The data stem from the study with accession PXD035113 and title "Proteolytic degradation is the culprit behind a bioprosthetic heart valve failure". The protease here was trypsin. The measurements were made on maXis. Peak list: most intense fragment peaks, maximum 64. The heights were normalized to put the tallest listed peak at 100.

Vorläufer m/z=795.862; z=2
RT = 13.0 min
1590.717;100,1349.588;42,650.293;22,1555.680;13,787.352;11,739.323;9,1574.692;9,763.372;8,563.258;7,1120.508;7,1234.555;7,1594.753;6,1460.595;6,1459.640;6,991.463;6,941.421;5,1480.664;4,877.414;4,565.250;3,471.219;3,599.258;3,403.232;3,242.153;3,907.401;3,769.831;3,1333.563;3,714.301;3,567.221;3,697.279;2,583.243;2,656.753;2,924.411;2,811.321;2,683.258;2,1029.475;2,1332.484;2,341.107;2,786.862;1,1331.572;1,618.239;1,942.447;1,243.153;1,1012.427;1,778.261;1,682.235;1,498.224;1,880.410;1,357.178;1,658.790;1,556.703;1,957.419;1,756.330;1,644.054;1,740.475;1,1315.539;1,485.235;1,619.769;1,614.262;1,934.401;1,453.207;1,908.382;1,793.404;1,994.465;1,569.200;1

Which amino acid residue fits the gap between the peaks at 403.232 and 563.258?
It works out to 160.026, which fits cysteine (C) with carbamidomethylation (residue mass 160.031).

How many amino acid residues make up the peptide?
It contains 13 residues.

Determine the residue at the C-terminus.
That is arginine (R).

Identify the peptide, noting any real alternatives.
LQN(deam)NENNISC(cam)VER
Probability correct: 99%

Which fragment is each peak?
b2+ (242.153) | b3+ (357.178) | y3+ (403.232) | b4-H2O+ (453.207) | b4+ (471.219) | y4+ (563.258) | b5-NH3+ (583.243) | y5+ (650.293) | b6-NH3+ (697.279) | b6+ (714.301) | y12++ (739.323) | y6+ (763.372) | prec-H2O++ (786.862) | prec-NH3++ (787.352) | b7-NH3+ (811.321) | y7+ (877.414) | b8-NH3+ (924.411) | b8+ (941.421) | y8+ (991.463) | y9+ (1120.508) | y10+ (1234.555) | y11-H2O+ (1331.572) | y11+ (1349.588) | y12-H2O+ (1459.640) | y12-NH3+ (1460.595) | prec+ (1590.717)

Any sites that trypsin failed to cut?
Zero.